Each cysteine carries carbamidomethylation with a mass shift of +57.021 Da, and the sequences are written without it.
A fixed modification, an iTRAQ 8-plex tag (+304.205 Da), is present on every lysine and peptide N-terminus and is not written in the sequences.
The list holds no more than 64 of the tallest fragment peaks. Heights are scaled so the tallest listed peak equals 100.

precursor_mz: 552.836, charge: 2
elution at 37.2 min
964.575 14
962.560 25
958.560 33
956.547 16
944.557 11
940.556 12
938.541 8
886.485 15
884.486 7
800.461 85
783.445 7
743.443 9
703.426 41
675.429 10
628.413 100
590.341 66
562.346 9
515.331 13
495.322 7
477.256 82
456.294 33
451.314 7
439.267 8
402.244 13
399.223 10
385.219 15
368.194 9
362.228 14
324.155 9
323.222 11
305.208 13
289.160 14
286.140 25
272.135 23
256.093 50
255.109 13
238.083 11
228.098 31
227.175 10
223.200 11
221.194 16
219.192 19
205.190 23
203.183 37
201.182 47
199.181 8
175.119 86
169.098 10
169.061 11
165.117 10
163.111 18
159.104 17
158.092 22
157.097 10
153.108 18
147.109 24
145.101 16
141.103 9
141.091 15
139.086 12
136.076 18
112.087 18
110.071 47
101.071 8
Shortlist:
- GDLLLNR | 0.99
Modified residues: only the fixed ones
Chemical formula: C41[13C]7H85N14[15N]O14
Calculated mass: 1103.6606 Da
Share of listed intensity explained: 38%
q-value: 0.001
From protein: 26S proteasome non-ATPase regulatory subunit 6 (PSMD6, A0A8C2XSX9)
Residues: 468-474
Taxon: Capra hircus
Neutral mass: 1103.657 Da
Stretches of unproven order: none
Matched peaks:
  112.087 imm. R-NH3
  158.092 y1-NH3
  175.119 y1
  272.135 y2-NH3
  289.160 y2
  362.228 b1
  385.219 y3-NH3
  402.244 y3
  477.256 b2
  515.331 y4
  562.346 a3
  590.341 b3
  628.413 y5
  675.429 a4
  703.426 b4
  743.443 y6

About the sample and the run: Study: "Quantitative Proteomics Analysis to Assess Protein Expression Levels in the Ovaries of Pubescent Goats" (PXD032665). The material is from Capra hircus. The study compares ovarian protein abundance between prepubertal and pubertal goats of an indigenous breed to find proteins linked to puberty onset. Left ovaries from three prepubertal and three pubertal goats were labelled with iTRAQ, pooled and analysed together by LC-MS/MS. Experimental condition: strain: Anhui white goat; material: ovary; itraq mix: prepubertal and pubertal ovaries. Digested with trypsin. The experiment used Q Exactive HF as its mass spectrometer.